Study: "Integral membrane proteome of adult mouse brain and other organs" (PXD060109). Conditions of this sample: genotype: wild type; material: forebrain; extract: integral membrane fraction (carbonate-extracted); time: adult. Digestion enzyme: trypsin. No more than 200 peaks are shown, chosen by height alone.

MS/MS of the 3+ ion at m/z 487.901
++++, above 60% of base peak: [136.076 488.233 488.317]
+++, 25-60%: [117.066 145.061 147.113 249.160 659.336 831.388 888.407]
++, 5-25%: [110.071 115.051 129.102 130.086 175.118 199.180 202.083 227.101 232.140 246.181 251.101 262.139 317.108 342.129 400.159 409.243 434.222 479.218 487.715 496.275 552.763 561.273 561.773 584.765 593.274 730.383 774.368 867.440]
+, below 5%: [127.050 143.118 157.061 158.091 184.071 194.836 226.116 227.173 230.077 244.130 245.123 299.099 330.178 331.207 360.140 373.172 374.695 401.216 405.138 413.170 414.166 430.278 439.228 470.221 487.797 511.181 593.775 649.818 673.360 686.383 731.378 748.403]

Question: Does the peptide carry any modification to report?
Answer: Yes, the following: oxidation on M5.

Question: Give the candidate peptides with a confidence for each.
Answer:
- YIGNM(ox)HGNEVVGR	99%

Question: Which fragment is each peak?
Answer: 110.071 = immonium H; 136.076 = immonium Y; 158.091 = y1-NH3+; 175.118 = y1+; 232.140 = y2+; 249.160 = a2+; 331.207 = y3+; 430.278 = y4+; 434.222 = y8++; 561.273 = y11-CH4SO++; 561.773 = y11-CH4SO++ 13C; 584.765 = y11-NH3++; 593.274 = y11++; 593.775 = y11++ 13C; 649.818 = y12++; 673.360 = y6+; 730.383 = y7+; 867.440 = y8+
Likely co-fragmented peptide: SGGDYSYVK (2+, m/z 488.22): 145.061 = b2+; 147.113 = y1+; 202.083 = b3+; 246.181 = y2+; 317.108 = b4+; 409.243 = y3+; 496.275 = y4+; 659.336 = y5+; 774.368 = y6+; 831.388 = y7+; 888.407 = y8+